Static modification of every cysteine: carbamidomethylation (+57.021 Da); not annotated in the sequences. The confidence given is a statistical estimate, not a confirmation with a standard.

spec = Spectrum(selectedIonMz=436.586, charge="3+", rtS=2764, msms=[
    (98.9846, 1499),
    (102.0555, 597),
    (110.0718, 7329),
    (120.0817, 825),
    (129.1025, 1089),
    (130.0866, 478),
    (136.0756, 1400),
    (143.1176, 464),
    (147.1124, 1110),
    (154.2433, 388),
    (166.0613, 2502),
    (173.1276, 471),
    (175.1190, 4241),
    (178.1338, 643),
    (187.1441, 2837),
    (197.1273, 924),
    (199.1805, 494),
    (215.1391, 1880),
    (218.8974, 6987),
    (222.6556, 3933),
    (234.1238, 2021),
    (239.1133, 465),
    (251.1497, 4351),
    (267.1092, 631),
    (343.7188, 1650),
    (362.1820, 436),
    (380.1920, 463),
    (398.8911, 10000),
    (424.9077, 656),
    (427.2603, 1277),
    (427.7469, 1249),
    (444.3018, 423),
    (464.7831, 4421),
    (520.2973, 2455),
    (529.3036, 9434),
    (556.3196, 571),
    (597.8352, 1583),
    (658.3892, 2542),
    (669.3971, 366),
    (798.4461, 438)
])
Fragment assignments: y1 +R = 175.1190 | y3 +LR = 444.3018 | y3++ = 222.6556 | y5++ +LE = 343.7188 | y7++ +LE = 464.7831 | y8++ +E = 529.3036 | y9++ +H = 597.8352 | y9+++ = 398.8911 | b2 +LH = 251.1497 | b3 +E = 380.1920 | y4-NH3 = 556.3196 | y5-NH3 = 669.3971 | y6-NH3 = 798.4461 | y8-H2O++ = 520.2973 | b3-H2O = 362.1820 | int(HE-CO) = 239.1133 | int(HE) = 267.1092 | Imm-E = 102.0555 | Imm-H = 110.0718
Hits: {"LHELELELRR": "very high, 99%"}
Mods: none; Molecular formula: C57H98N18O17; Theoretical neutral mass: 1306.7357 Da; Matched intensity: 63%; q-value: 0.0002; Source protein: Paramyosin, long form (Prm, P35415); Residues whose order the peaks leave open: L4-E5, L6-E7, L8-R9

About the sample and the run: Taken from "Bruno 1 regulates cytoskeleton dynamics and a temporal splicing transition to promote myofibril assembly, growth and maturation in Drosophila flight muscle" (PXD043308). Taxon: Drosophila melanogaster. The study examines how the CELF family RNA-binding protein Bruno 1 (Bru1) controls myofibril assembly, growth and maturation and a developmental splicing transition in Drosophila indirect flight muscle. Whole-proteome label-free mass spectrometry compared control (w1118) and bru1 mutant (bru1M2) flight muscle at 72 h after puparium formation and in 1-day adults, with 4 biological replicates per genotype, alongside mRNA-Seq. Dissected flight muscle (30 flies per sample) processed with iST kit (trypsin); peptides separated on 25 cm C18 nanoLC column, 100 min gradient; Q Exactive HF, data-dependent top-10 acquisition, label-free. Protease for the digest: trypsin. Instrument = Q Exactive HF; fragmentation = HCD.